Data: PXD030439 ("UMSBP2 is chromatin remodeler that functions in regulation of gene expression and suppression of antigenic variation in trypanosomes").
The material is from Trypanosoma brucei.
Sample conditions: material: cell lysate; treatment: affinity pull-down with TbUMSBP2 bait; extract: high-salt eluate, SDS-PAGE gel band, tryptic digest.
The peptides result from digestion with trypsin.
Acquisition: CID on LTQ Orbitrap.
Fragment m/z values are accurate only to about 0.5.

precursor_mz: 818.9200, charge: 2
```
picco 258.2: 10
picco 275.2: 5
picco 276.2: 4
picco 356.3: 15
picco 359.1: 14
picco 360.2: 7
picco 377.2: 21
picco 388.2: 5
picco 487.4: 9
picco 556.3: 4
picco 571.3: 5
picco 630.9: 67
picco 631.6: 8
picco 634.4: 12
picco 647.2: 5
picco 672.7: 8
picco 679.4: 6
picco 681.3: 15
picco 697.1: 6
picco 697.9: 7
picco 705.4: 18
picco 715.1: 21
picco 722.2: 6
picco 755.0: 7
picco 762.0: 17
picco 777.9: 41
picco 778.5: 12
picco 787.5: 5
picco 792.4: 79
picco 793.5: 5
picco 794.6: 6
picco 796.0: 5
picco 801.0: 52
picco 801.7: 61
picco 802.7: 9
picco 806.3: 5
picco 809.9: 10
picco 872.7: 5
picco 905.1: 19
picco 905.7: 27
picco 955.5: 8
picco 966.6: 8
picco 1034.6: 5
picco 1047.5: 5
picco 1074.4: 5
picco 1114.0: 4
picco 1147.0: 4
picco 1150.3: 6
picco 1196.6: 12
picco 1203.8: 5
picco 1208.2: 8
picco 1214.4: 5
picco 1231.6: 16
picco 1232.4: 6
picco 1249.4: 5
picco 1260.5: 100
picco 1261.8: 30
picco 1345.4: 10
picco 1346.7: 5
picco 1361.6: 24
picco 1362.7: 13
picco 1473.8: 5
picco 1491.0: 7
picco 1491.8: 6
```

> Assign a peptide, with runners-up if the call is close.
QFTPEEISAM(ox)VLQK
Estimated probability: 99%
Also possible: none found

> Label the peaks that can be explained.
b2-H2O or y2-NH3 258.2
y2 275.2
b2 276.2
b3-H2O 359.1
b3 377.2
y4 487.4
y11²⁺ 630.9
y5 634.4
y12²⁺ 681.3
y6 705.4
y13²⁺ 755.0
y7 792.4
y7 13C 793.5
precursor-H2O²⁺ 809.9
y9 1034.6
b11-H2O 1231.6
b11-H2O 13C 1232.4
y11 1260.5
y12 1361.6
b12 1362.7
b13-NH3 1473.8

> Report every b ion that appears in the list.
b2, b3 and b12.

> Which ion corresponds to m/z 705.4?
For m/z 705.4, the assignment is y6: the last 6 residues (AMVLQK), charge 1+.

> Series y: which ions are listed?
y2, y4, y5, y6, y7, y9, y11, y12 and y13.